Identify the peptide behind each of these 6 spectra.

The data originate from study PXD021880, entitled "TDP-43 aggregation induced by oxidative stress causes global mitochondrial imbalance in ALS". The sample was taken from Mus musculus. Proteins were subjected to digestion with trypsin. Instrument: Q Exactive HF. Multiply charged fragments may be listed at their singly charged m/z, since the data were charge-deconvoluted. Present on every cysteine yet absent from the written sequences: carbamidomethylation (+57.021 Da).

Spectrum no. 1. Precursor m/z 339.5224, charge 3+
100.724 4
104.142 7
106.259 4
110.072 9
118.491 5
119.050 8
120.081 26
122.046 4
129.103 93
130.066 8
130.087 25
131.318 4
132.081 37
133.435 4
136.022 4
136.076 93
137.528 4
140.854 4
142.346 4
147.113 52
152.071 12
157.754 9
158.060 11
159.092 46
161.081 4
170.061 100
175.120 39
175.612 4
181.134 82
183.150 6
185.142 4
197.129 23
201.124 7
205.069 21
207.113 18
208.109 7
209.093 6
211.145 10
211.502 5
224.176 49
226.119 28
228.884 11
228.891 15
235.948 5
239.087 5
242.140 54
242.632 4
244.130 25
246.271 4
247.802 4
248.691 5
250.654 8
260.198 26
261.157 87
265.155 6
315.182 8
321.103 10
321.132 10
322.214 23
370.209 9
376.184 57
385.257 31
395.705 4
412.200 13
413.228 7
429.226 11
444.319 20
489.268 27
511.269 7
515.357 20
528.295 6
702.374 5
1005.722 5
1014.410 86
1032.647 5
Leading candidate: WKNVLDNK
ID confidence: very strong, 99%
Peak assignments:
129.103  y1-H2O
130.087  y1-NH3
147.113  y1
159.092  imm W
244.130  y2-NH3
261.157  y2
315.182  b2
376.184  y3
412.200  b3-NH3
429.226  b3
489.268  y4
511.269  b4-NH3
528.295  b4
702.374  y6

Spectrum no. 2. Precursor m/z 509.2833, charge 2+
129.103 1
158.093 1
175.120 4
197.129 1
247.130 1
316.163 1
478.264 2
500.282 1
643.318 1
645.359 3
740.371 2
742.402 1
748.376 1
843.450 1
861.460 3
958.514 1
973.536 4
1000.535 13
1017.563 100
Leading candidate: RLQTWGTR
ID confidence: strong, 90%
Peak assignments:
158.093  y1-NH3
175.120  y1
316.163  y3-NH3
500.282  p-H2O++
742.402  b6
748.376  y6
843.450  b7
861.460  y7
1017.563  p

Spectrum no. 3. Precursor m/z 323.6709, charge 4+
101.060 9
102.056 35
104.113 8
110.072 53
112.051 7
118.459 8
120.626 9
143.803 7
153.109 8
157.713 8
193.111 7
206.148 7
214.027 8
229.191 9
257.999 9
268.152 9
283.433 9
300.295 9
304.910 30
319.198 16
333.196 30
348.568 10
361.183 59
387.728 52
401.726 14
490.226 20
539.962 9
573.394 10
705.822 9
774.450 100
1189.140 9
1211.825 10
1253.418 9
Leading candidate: RRPPASHEGER
ID confidence: strong, 90%
Peak assignments:
102.056  imm E
110.072  imm H
268.152  b7+++
333.196  b6++
361.183  y3
401.726  b7++
490.226  y4

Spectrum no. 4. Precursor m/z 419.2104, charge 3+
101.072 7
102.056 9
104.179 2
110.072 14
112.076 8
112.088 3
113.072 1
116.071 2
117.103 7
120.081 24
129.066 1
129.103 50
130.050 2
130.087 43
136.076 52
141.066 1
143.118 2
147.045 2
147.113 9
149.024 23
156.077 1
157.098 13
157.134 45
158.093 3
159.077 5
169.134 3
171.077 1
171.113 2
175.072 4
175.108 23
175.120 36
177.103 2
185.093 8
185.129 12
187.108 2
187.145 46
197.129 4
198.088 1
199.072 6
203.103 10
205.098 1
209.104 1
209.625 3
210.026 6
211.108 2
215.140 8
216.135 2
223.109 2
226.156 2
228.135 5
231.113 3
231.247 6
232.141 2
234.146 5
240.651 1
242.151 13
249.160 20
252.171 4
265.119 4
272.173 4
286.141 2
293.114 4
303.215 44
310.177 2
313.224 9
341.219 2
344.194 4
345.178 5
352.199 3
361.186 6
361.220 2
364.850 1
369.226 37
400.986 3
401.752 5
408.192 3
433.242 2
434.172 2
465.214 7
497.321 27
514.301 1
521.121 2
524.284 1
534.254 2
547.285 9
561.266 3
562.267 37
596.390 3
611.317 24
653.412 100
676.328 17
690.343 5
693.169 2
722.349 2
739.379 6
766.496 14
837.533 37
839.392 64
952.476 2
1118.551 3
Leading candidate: TTTIYEEDKR
ID confidence: very strong, 99%
Peak assignments:
102.056  imm E
112.088  imm R-NH3
136.076  imm Y
158.093  y1-NH3
175.108  a2
175.120  y1
185.093  b2-H2O
203.103  b2
209.625  y3++
286.141  b3-H2O
303.215  y2
547.285  y4
676.328  y5
839.392  y6
952.476  y7

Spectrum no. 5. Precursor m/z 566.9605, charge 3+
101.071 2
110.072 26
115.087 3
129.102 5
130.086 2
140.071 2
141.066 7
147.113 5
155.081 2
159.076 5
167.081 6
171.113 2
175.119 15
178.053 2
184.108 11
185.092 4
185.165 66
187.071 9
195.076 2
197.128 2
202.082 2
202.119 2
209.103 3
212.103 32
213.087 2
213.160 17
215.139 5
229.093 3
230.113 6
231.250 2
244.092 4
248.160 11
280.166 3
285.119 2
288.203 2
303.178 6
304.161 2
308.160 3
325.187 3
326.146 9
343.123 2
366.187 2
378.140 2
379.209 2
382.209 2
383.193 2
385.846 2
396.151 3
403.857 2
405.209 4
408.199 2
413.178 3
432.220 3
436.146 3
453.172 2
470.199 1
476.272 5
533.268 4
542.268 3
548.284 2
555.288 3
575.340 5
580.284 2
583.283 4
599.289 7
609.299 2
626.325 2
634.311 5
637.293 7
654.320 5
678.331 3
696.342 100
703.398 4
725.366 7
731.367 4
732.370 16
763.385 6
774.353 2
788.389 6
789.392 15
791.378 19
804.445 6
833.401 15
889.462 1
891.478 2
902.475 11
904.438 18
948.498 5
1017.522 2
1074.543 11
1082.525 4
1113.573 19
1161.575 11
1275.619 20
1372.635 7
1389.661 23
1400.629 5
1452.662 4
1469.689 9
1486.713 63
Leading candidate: VLPNNSGIAHPGHTER
ID confidence: very strong, 99%
Peak assignments:
110.072  imm H
155.081  int PG
171.113  int GI
175.119  y1
184.108  int PN-CO
185.165  a2
202.082  int NS
209.103  int AH
212.103  int PN
213.160  b2
229.093  int NN
304.161  y2
325.187  int LPN
326.146  int PNN
379.209  int GIAH
405.209  y3
408.199  y7-H2O++
413.178  int PNNS
470.199  int PNNSG
542.268  y4
583.283  int PNNSGI
599.289  y5
678.331  y6-H2O
696.342  y6
833.401  y7
904.438  y8
1017.522  y9
1074.543  y10
1161.575  y11
1275.619  y12
1372.635  y13-NH3
1389.661  y13
1469.689  y14-NH3
1486.713  y14

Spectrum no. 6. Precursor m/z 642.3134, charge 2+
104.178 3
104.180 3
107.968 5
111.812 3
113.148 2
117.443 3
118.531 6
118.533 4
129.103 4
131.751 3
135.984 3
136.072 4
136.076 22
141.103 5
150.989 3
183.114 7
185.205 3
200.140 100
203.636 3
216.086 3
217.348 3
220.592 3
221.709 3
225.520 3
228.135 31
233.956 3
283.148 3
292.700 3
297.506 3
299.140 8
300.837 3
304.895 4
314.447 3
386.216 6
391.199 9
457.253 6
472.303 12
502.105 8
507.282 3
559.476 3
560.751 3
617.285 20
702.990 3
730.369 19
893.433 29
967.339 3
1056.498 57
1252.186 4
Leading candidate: NIYYLCAPNR
ID confidence: very strong, 99%
Peak assignments:
136.076  imm Y
200.140  a2
228.135  b2
386.216  y3
391.199  b3
457.253  y4
617.285  y5
730.369  y6
893.433  y7
1056.498  y8